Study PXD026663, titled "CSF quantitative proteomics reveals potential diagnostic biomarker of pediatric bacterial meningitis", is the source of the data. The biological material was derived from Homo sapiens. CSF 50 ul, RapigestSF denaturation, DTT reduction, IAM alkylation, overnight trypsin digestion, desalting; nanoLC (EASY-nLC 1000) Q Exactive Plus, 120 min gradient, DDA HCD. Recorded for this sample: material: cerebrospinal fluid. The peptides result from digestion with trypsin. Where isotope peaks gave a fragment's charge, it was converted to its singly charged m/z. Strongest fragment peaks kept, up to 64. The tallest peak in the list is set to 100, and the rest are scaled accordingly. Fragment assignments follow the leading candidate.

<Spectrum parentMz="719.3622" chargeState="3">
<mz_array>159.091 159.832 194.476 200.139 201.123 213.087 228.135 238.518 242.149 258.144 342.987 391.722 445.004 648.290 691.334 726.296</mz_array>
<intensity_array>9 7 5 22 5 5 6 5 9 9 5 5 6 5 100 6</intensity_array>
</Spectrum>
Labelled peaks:
  691.334 y11(2+)
  200.139 b2 +AK
  201.123 internal SL
  213.087 internal PD
  159.091 imm W
Call: AKKAFDNPDYWNHSLPPR
Estimated confidence: toss-up
Neutral mass: 2155.065 Da